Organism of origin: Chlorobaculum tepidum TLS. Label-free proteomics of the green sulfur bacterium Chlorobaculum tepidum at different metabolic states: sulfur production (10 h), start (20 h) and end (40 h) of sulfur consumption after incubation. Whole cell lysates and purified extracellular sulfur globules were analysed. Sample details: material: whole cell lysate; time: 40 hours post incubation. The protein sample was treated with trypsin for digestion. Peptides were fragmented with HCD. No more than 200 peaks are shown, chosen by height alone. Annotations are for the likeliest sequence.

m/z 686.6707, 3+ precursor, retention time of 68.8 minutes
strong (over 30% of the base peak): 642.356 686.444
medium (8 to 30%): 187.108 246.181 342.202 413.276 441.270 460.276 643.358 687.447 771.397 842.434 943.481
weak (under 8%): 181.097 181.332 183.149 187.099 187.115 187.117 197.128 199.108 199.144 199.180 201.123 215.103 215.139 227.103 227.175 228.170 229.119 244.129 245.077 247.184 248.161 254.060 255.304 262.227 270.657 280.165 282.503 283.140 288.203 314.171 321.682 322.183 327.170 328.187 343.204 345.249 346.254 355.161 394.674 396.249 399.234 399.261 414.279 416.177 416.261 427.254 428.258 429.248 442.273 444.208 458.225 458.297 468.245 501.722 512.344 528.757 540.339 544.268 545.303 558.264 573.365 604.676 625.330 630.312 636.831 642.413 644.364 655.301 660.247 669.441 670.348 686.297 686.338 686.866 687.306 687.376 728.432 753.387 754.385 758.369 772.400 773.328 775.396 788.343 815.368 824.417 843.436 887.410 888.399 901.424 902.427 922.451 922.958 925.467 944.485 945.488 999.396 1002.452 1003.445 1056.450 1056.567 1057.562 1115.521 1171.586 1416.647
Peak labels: y2 +IR 288.203, y3 +Q 416.261, y4 +E 545.303, y5 +P 642.356, y5^2 321.682, y6 +E 771.397, y7 +A 842.434, y8 +T 943.481, y9 +L 1056.567, y10 +D 1171.586, y16^2 922.451, b2 +DV 215.103, b4 +KD 458.225, b7 +GKD 758.369, b8 +E 887.410, b8^2 444.208, b9^2 +D 501.722, b10 +L 1115.521, b10^2 558.264, b13 +TAE 1416.647, y3-NH3 399.234, y6-H2O 753.387, y8-H2O 925.467, b6-H2O 625.330, a2 187.108, int. LT-H2O 197.128, int. EP-CO 199.108, int. DL-CO 201.123, int. LT 215.139, int. EP 227.103, int. VK 228.170, int. DL 229.119, int. KD 244.129, int. DE 245.077, int. PEQ 355.161, int. DGKD 416.177, int. KDGK 429.248, int. PEQI 468.245, y5^2 isotope 322.183, y5 isotope 643.358, y5 2nd isotope 644.364, y6-H2O isotope 754.385, y6 isotope 772.400, y7 isotope 843.436, y16^2 isotope 922.958, y8 isotope 944.485, y8 2nd isotope 945.488, y9 isotope 1057.562
Ranking:
1. DVKDGKDEDLTAEPEQIR	0.99
Modifications: none; Elemental formula: C85H140N24O35; Monoisotopic mass: 2056.9913 Da; Precursor mass error: -0.5 ppm; Share of listed intensity explained: 40%; Backbone bonds with an ion: 12 of 17; Protein: site-specific DNA-methyltransferase (adenine-specific) (CT1729, Q8KBQ5); Protein positions: 189-206; Organism: Chlorobaculum tepidum; Observed mass: 2056.990 Da; Stretches of unproven order: D1-V2, K3-D4, G5-D7, I17-R18